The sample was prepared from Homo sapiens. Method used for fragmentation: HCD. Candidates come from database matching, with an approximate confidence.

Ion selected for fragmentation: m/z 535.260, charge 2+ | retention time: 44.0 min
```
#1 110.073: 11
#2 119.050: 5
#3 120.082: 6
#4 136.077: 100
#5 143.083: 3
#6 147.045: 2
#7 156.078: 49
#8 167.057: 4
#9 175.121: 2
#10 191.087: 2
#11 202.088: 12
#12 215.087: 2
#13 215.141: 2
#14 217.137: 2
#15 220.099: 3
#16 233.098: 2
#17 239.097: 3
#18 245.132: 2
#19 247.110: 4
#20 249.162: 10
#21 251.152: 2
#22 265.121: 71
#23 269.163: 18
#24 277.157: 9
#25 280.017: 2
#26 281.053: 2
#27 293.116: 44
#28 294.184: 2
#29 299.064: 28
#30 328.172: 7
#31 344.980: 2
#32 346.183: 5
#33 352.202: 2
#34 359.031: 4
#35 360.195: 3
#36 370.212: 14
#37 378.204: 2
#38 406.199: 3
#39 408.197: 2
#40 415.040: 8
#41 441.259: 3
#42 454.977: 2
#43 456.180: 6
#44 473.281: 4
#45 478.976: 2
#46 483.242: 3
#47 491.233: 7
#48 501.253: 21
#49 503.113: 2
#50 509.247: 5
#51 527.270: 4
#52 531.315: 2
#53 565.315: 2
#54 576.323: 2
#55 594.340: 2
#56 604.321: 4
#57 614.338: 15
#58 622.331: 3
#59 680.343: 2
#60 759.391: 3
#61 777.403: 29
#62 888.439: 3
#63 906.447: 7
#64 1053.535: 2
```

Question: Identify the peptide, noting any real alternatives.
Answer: YEYLMTLH
Match confidence: 99%
Lower-ranked matches: none

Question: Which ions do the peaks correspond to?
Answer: imm H at 110.073, imm Y at 136.077, y1 at 156.078, internal MT-H2O at 215.087, internal TL at 215.141, internal LM-CO at 217.137, internal MT at 233.098, internal LM at 245.132, internal YL-CO at 249.162, y2-H2O at 251.152, a2 at 265.121, y2 at 269.163, internal YL at 277.157, b2 at 293.116, internal LMT-H2O at 328.172, internal LMT at 346.183, y3-H2O at 352.202, y3 at 370.212, internal EYL at 406.199, internal YLM at 408.197, b3 at 456.180, y4-H2O at 483.242, y4 at 501.253, internal YLMT at 509.247, y5 at 614.338, y6-H2O at 759.391, y6 at 777.403, y7-H2O at 888.439, y7 at 906.447

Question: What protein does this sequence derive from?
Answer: Terminal nucleotidyltransferase 5A (TENT5A, Q96IP4), residues 352 to 359.

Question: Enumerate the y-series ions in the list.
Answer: y1, y2, y3, y4, y5, y6 and y7.

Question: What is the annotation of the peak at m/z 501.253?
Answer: m/z 501.253 corresponds to y4, i.e. the last 4 residues (MTLH), charge 1+.

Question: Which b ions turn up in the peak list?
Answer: b2 and b3.